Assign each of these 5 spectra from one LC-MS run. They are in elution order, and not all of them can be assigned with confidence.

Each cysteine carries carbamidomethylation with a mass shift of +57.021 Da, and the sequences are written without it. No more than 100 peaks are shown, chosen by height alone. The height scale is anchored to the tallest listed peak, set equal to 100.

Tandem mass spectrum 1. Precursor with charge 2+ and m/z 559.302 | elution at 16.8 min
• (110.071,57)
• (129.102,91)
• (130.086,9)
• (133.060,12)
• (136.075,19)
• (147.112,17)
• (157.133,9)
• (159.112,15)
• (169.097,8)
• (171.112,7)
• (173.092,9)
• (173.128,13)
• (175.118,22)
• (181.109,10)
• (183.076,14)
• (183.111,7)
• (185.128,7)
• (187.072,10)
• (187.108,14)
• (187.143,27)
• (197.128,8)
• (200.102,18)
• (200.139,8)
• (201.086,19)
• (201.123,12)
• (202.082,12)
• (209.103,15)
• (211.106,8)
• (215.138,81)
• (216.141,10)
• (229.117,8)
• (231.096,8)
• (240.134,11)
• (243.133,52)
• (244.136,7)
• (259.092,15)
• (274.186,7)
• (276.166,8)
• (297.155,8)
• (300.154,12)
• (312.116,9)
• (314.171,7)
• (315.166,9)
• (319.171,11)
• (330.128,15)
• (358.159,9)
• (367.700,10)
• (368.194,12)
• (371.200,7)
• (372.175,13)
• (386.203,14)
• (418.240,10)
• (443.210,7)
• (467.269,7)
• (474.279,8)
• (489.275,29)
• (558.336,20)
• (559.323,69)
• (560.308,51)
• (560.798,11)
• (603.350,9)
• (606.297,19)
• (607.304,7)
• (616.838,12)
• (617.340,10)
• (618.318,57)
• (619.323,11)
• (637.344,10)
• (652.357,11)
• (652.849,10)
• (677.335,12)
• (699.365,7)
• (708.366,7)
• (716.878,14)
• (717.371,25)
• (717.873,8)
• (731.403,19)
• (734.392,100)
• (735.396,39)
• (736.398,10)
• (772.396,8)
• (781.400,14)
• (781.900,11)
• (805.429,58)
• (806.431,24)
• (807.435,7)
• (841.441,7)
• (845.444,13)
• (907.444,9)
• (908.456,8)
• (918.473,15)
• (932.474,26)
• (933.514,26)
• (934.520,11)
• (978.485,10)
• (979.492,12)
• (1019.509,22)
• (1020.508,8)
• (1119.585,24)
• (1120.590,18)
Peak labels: -
Proposed peptide: unknown
Part of the spectrum fits: IEEALGEKAPYNGRK [z=3] - y1 147.112, b2 243.133, b3 372.175, b4 443.210, y4 474.279, y5 637.344, y6 734.392, y7 805.429, y10 1119.585

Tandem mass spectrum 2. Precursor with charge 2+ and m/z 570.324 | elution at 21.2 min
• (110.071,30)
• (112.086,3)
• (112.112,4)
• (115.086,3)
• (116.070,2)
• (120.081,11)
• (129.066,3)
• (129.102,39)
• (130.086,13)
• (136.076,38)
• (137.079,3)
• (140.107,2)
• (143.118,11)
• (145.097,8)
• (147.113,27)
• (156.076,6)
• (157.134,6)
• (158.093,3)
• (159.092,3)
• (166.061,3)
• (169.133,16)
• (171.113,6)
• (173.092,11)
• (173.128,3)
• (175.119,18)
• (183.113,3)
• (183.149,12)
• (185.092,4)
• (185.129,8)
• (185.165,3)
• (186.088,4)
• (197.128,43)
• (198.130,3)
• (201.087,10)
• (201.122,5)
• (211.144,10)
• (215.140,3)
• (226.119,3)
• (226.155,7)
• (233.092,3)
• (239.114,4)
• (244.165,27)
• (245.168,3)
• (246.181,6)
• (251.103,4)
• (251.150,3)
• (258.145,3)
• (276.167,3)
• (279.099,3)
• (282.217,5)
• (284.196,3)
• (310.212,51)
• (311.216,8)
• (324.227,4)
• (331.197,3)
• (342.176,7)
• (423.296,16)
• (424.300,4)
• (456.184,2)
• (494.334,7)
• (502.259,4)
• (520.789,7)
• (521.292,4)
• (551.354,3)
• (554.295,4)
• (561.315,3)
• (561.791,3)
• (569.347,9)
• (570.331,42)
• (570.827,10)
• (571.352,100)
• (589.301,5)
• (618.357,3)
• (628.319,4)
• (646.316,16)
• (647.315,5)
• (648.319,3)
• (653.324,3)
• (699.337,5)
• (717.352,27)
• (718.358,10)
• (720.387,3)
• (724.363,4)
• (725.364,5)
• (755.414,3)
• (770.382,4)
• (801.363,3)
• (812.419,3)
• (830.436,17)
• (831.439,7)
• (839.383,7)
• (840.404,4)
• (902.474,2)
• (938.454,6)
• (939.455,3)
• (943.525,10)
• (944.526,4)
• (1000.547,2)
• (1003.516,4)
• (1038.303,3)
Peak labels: -
Proposed peptide: no confident match

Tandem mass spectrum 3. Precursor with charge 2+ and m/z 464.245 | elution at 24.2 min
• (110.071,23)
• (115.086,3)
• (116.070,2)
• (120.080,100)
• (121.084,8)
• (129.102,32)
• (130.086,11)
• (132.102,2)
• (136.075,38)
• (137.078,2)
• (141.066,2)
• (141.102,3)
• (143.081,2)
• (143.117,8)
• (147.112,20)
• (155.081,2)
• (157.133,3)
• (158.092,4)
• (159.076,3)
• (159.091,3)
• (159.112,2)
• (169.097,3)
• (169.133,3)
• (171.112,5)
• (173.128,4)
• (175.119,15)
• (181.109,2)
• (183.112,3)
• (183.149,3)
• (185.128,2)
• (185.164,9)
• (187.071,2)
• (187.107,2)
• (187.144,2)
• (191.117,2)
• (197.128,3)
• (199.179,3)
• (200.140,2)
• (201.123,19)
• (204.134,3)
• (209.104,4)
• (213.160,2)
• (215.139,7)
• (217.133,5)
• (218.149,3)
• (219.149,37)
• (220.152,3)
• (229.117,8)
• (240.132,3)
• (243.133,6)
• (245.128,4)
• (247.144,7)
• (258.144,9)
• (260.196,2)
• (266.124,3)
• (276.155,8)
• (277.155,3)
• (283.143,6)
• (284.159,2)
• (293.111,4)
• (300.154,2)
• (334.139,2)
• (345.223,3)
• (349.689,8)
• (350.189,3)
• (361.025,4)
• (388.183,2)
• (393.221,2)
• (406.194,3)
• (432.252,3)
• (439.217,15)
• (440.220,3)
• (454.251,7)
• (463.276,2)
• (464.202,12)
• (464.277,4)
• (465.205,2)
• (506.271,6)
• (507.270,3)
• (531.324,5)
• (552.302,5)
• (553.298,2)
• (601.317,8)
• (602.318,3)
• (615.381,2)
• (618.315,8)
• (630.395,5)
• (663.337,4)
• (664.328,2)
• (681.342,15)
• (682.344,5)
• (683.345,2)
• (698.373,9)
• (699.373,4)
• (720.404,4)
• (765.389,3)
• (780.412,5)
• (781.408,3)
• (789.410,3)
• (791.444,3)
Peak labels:
mz,ion
120.080,imm(F)
136.075,imm(Y)
219.149,a2
129.102,y1-H2O
147.112,y1
681.342,y5
439.217,y3
130.086,y1-NH3
618.315,b5
121.084,imm(F) iso1
215.139,internal EI-CO
247.144,b2
243.133,internal EI
552.302,y4
682.344,y5 iso1
663.337,y5-H2O
293.111,internal EY
220.152,a2 iso1
440.220,y3 iso1
406.194,y6-NH3^2
137.078,imm(Y) iso1
683.345,y5 iso2
Proposed peptide: VFEIEYK (55%)

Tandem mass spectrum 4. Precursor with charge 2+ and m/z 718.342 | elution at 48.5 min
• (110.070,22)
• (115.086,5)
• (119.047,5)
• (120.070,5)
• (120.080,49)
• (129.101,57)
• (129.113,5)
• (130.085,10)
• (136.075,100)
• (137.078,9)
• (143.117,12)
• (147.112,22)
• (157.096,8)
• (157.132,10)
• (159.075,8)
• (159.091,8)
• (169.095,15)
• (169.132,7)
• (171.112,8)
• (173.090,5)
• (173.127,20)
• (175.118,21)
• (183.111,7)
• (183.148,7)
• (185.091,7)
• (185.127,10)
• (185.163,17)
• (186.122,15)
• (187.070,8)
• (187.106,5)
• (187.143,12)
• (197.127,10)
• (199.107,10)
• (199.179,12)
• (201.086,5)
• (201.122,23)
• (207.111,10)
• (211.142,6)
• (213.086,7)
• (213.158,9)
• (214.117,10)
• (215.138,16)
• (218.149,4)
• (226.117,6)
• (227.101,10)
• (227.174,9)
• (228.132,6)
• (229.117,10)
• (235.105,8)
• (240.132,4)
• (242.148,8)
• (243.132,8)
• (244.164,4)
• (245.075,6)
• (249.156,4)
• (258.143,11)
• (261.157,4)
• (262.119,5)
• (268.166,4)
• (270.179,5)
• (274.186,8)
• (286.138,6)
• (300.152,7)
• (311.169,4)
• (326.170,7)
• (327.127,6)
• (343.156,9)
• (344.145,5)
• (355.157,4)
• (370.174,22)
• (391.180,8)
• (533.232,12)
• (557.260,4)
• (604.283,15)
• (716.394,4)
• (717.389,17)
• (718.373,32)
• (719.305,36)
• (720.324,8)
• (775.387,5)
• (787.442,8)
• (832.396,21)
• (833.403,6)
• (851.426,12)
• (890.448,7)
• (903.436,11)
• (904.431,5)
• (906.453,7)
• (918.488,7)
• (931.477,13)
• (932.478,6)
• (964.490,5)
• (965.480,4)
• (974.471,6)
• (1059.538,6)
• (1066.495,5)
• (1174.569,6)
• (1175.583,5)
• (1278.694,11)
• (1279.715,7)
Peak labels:
mz,ion
136.075,imm(Y)
370.174,b4
175.118,y1
832.396,y7
169.095,b2
533.232,b5
903.436,y8
137.078,imm(Y) iso1
228.132,a3
833.403,y7 iso1
129.113,imm(R)
1066.495,y9
Proposed peptide: APSNYANGNTRDR (30%)

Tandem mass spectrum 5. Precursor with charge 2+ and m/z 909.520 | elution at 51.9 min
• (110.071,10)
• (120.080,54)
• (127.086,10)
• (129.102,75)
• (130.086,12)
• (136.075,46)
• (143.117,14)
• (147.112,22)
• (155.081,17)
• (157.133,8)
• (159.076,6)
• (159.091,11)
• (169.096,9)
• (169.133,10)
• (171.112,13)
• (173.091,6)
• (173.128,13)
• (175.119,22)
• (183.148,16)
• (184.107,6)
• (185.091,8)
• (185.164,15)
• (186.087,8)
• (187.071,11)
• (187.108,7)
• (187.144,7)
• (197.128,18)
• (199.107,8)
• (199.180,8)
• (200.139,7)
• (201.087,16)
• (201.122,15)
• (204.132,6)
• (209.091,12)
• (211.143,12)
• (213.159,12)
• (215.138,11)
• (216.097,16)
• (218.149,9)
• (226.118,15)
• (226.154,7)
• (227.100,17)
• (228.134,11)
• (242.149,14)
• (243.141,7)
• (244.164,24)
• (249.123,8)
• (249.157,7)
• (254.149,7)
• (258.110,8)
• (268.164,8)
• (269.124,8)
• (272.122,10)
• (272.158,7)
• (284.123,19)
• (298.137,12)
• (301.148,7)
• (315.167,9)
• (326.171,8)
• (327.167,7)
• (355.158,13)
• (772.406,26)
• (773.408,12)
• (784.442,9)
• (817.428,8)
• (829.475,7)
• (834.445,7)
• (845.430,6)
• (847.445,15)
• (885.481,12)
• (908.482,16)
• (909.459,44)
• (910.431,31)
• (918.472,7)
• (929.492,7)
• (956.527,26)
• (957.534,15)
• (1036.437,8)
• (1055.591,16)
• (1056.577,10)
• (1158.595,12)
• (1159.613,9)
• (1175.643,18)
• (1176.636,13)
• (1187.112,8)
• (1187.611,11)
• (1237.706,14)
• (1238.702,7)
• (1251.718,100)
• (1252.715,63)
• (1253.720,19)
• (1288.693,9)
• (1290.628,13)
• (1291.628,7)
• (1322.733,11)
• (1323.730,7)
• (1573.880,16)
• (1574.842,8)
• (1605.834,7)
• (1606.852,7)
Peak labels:
mz,ion
1251.718,y11
1252.715,y11 iso1
956.527,y8
772.406,y6
175.119,y1
1253.720,y11 iso2
1055.591,y9
957.534,y8 iso1
185.164,a2
885.481,y7
773.408,y6 iso1
213.159,b2
1322.733,y12
159.091,imm(W)
1323.730,y12 iso1
Proposed peptide: LVGPEAPVVALPSWLNR (95%)

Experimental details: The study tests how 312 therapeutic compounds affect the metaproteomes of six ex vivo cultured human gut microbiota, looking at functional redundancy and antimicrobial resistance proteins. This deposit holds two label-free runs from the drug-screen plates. The sample: organism: human gut metagenome; material: feces (ex vivo cultured gut microbiota). Enzyme used for proteolysis: trypsin. The instrument in this experiment was Orbitrap Exploris 480; ions were fragmented by HCD.